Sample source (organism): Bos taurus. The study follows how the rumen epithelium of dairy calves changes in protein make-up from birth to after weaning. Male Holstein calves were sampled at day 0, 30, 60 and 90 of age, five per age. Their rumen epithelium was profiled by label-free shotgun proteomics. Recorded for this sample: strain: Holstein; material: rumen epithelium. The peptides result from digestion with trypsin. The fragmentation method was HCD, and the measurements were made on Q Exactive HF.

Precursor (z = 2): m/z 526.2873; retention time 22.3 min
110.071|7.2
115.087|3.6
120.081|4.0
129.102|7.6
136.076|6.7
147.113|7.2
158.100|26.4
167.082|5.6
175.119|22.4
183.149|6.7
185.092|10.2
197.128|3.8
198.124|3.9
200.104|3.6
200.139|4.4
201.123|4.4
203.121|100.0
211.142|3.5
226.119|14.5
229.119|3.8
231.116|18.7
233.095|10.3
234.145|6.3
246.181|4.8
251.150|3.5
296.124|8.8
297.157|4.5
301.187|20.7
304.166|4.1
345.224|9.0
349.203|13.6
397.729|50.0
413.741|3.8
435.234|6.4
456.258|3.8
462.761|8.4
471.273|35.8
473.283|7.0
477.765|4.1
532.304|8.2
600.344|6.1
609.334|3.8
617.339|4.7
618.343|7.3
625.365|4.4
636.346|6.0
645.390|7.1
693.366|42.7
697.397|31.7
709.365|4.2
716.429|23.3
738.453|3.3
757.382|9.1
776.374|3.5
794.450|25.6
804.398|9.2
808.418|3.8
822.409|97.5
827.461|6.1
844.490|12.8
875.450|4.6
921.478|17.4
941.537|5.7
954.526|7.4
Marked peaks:
129.102: y1-H2O
147.113: y1
349.203: y6 2+
397.729: y7 2+
697.397: y6
794.450: y7
Peptide matches:
- KEPLPENPK - 0.35
Observed mass: 1050.560 Da